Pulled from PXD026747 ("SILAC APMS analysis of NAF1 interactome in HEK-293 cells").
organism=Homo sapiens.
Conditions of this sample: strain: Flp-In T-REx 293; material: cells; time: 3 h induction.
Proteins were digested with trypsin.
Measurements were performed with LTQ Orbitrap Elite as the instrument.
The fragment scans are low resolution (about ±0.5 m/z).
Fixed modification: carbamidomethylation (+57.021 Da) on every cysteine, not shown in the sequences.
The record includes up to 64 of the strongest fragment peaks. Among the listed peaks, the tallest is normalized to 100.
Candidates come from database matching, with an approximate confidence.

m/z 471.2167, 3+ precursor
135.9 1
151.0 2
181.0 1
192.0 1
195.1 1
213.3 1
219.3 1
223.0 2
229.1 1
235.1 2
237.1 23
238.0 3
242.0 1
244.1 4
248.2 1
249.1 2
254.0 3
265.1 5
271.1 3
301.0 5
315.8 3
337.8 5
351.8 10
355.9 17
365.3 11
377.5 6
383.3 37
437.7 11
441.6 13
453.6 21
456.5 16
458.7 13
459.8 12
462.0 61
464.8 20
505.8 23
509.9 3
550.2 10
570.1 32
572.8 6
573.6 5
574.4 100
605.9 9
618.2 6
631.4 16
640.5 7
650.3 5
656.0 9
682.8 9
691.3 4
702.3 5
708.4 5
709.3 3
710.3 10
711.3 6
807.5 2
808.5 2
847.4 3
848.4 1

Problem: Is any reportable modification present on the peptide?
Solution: Yes. To report: a SILAC label on K11.

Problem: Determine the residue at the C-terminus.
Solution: K, that is, lysine.

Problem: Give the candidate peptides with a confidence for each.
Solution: TYHYHCGVQDK(+4)
Conf.: firm

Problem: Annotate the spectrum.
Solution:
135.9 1 ?
151.0 2 ?
181.0 1 ?
192.0 1 ?
195.1 1 ?
213.3 1 ?
219.3 1 ?
223.0 2 ?
229.1 1 ?
235.1 2 ?
237.1 23 a2
238.0 3 ?
242.0 1 ?
244.1 4 ?
248.2 1 ?
249.1 2 y2-17
254.0 3 ?
265.1 5 b2
271.1 3 ?
301.0 5 ?
315.8 3 ?
337.8 5 ?
351.8 10 b5^2+
355.9 17 y6^2+
365.3 11 ?
377.5 6 ?
383.3 37 y9^3+ or b9^3+
437.7 11 y10^3+
441.6 13 ?
453.6 21 ?
456.5 16 ?
458.7 13 ?
459.8 12 ?
462.0 61 ?
464.8 20 ?
505.8 23 y8^2+
509.9 3 b8^2+
550.2 10 y5
570.1 32 ?
572.8 6 ?
573.6 5 ?
574.4 100 y9^2+
605.9 9 ?
618.2 6 ?
631.4 16 b10^2+
640.5 7 ?
650.3 5 ?
656.0 9 y10^2+
682.8 9 ?
691.3 4 ?
702.3 5 b5
708.4 5 ?
709.3 3 ?
710.3 10 y6
711.3 6 ?
807.5 2 ?
808.5 2 ?
847.4 3 y7
848.4 1 y7 M+1

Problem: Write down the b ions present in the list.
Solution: b2, b5, b8 and b10.